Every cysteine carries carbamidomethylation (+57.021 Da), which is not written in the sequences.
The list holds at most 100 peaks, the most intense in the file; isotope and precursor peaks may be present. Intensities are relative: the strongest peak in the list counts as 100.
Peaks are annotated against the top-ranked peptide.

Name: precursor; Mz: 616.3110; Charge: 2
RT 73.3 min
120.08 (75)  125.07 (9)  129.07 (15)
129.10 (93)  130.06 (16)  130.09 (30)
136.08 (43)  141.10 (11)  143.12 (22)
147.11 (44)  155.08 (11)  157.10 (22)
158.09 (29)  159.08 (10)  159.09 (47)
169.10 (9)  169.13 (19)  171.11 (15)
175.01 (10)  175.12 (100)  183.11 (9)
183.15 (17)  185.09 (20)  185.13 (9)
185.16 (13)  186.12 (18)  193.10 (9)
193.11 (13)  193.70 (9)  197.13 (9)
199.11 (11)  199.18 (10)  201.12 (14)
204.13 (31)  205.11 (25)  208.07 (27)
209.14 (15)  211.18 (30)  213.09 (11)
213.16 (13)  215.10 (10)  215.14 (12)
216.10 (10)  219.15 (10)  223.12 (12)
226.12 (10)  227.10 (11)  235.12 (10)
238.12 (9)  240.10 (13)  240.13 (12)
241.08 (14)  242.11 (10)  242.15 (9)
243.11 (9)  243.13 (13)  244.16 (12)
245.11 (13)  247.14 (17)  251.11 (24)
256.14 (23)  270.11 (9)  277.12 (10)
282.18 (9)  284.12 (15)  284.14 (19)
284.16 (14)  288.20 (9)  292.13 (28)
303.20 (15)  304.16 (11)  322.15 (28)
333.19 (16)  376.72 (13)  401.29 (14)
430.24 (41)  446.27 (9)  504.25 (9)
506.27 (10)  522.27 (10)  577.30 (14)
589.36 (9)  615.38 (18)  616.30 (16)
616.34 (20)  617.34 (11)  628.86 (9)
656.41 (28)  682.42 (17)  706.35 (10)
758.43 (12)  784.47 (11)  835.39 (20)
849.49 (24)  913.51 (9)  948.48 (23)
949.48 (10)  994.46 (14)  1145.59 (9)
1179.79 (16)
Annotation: y1 at 147.11 | y2 at 204.13 | y3 at 303.20 | b2 at 251.11 | b3 at 322.15 | b5 at 522.27 | y1-H2O at 129.10 | y1-NH3 at 130.09 | y2-H2O at 186.12 | b5-H2O at 504.25 | a2 at 223.12 | F immonium at 120.08
Assignment: (+26.02)-SHAVTMFEVGK
How sure: 70%

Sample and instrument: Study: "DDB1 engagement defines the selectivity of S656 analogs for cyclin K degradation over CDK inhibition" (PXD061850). Sample: Homo sapiens. Conditions of this sample: strain: OCI-AML5; material: cells. Proteolysis: trypsin. Instrument and fragmentation method: Q Exactive HF, HCD.